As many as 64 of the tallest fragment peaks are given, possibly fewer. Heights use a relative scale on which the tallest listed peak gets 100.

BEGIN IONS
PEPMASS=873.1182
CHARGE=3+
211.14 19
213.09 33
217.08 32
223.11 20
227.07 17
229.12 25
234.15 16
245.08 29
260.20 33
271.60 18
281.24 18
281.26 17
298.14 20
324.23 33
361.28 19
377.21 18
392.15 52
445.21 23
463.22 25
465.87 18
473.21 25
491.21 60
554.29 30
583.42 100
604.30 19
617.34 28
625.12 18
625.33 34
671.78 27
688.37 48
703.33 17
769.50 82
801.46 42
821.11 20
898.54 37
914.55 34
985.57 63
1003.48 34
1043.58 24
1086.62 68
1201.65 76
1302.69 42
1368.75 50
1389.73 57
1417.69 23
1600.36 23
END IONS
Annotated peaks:
583.42  y(5)
769.50  y(6)
1201.65  y(10)
1086.62  y(9)
985.57  y(8)
491.21  b(4)
1389.73  y(12)
392.15  b(3)
1302.69  y(11)
898.54  y(7)
324.23  internal-PLL
260.20  y(2)
217.08  a(2)
245.08  b(2)
473.21  b(4)-H2O
463.22  a(4)
298.14  internal-PEA
604.30  b(5)
211.14  internal-PL
227.07  b(2)-H2O
Ranked matches:
* EDFVIKPEAAGASTDTSEWPLLLK - very high
Molecular formula: C119H185N27O39; Mass error: +0.2 ppm; Protein match: H/ACA ribonucleoprotein complex subunit CBF5 (CBF5, P33322); Organism: Saccharomyces cerevisiae

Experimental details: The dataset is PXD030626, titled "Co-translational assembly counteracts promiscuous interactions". In terms of species, the sample is from Saccharomyces cerevisiae. Recorded for this sample: material: affinity pull-down eluate. Proteins were subjected to digestion with trypsin. Recorded on Orbitrap Fusion Lumos. Processing: isotope clusters collapsed and converted to charge 1; other peaks left as measured.